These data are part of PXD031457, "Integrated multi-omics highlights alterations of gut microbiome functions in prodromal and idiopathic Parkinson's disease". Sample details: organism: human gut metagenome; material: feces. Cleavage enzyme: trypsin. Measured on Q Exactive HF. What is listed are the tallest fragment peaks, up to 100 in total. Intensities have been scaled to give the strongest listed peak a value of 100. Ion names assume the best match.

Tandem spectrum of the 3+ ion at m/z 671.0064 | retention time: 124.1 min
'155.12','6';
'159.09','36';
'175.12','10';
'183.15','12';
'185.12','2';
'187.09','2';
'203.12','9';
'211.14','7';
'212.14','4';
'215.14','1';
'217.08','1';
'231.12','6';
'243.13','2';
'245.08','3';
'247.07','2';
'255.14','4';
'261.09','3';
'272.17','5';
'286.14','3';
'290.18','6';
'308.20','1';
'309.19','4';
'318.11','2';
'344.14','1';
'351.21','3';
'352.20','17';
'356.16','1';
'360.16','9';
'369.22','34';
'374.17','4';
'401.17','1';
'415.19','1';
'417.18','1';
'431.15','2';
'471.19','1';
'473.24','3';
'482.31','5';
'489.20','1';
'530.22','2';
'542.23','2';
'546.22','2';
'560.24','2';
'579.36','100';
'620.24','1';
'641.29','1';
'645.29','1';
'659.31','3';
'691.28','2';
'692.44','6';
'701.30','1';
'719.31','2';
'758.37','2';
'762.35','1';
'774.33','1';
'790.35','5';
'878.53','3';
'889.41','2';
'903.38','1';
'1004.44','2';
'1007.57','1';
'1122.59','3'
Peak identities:
175.12 → y1
272.17 → y2
369.22 → y3
185.12 → y3^2
482.31 → y4
579.36 → y5
290.18 → y5^2
692.44 → y6
1007.57 → y8
1122.59 → y9
231.12 → b2
360.16 → b3
473.24 → b4
719.31 → b6
790.35 → b7
889.41 → b8
1004.44 → b9
255.14 → y2-17
351.21 → y3-18
352.20 → y3-17
701.30 → b6-18
203.12 → a2
762.35 → a7
183.15 → int. IP-28
211.14 → int. IP
215.14 → int. EL-28
217.08 → int. DT[Formyl]-28
243.13 → int. EL
245.08 → int. DT[Formyl]
247.07 → int. MD
261.09 → int. ME
286.14 → int. DAV
308.20 → int. PLP
318.11 → int. MDA
344.14 → int. VDT[Formyl]
356.16 → int. MEL-18
374.17 → int. MEL
401.17 → int. DAVD
417.18 → int. MDAV
431.15 → int. DT[Formyl]W
489.20 → int. ELMD
159.09 → imm(W)
Match: VMELMDAVDT[Formyl]WIPLPPR (very likely)
PTMs: formylation on T10 | Monoisotopic mass: 2009.9955 Da | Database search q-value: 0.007